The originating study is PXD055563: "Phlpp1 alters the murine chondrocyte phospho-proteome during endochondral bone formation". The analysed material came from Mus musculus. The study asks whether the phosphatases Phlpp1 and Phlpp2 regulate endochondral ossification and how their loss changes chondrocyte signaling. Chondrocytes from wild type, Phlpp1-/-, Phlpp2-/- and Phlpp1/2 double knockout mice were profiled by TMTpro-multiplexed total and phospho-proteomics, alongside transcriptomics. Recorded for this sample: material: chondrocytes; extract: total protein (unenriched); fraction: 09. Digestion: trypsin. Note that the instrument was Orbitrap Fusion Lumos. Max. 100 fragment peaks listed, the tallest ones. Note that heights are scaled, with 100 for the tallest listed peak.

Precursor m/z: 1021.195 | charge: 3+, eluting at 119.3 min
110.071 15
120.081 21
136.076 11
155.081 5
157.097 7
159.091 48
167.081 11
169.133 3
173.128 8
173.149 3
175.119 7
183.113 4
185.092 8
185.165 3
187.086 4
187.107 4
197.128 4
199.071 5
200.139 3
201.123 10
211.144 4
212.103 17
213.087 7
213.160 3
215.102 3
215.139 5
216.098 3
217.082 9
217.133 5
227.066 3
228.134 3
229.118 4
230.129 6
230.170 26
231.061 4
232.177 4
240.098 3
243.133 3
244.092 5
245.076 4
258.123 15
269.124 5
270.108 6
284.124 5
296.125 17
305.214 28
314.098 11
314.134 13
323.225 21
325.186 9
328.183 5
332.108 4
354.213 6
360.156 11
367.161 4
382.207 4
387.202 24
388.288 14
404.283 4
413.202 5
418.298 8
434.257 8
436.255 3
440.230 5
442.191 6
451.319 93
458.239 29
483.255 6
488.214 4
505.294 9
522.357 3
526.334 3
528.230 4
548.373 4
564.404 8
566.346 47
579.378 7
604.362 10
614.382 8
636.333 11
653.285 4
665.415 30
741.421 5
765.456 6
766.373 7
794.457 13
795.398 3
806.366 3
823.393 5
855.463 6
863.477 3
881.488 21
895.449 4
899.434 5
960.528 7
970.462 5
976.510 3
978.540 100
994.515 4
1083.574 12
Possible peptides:
#1 SIWAFGPDATGPNILVDDTLPSEVDK(+304.21)	0.90
Modified residues: a TMTpro tag on K26 | Formula: C132[13C]7H214N30[15N]2O45 | Calculated mass: 3060.5616 Da | Explained intensity: 69% | Bonds covered: 9 of 25 | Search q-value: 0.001 | From protein: 116 kDa U5 small nuclear ribonucleoprotein component (Eftud2, O08810) | Residues: 730-755 | Species: Mus musculus
Assignments: 978.540 y6; 451.319 y1; 159.091 Imm-W; 566.346 y2; 665.415 y3; 458.239 b4; 305.214 tag ion; 387.202 b3; 120.081 Imm-F; 881.488 y5; 212.103 internal PN; 296.125 internal PSE-18; 258.123 internal WA; 794.457 y4; 314.134 internal PSE; 314.098 internal DDT-18; 167.081 internal PS-18; 201.123 b2; 217.082 internal DT; 325.186 internal PNI; 185.092 internal PS; 173.128 a2; 157.097 internal PS-28; 213.087 internal PD; 960.528 y6-18; 270.108 internal GPD; 230.129 internal WA-28; 442.191 internal PDATG; 269.124 internal GPN; 328.183 internal LVD; 440.230 b4-18; 413.202 internal PSEV; 155.081 internal GP; 284.124 internal PDA; 199.071 internal DT-18; 215.139 internal TL; 332.108 internal DDT; 231.061 internal DD; 183.113 b2-18; 197.128 internal TL-18; 229.118 internal EV; 382.207 internal GPNI; 211.144 internal LP; 187.107 internal VD-28; 528.230 internal PSEVD; 215.102 internal VD; 185.165 internal LV-28; 228.134 internal NI; 863.477 y5-18; 200.139 internal NI-28; 213.160 internal LV